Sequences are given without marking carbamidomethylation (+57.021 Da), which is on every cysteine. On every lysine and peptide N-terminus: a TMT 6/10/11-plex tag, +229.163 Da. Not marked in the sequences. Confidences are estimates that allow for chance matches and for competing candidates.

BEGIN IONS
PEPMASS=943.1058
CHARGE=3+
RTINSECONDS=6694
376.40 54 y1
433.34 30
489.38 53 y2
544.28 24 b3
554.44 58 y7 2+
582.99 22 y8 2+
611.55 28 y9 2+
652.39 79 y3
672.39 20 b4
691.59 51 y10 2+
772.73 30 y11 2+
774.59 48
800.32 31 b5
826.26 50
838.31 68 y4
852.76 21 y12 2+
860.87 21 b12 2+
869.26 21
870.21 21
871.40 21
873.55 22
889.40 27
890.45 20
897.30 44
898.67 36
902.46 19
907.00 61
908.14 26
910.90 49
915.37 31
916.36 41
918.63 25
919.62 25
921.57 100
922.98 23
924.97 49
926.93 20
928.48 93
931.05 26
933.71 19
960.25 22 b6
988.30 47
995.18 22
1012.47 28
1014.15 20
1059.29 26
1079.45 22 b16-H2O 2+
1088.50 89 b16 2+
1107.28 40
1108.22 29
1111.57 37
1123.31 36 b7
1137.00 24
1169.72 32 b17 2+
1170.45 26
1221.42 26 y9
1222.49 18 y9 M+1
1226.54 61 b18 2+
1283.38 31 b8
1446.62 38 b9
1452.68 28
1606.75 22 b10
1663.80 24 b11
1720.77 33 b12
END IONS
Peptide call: TNVQQCYCYCGGPGDWYLK (0.99)
Formula: C119[13C]8H185N29[15N]2O36S3
Calculated monoisotopic mass: 2826.2970 Da
From protein: Metal-response element-binding transcription factor 2 (MTF2, Q9Y483)

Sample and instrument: Organism of origin: Homo sapiens. Sample details: run type: fraction series; material: hiPSC-derived pancreatic endocrine cells and adult pancreatic islets (mixed in TMT pool); extract: basic pH reversed-phase peptide fraction. Proteins were cut into peptides with trypsin. Acquisition: CID on Orbitrap Fusion. Expect fragment mass errors of up to 0.5 m/z.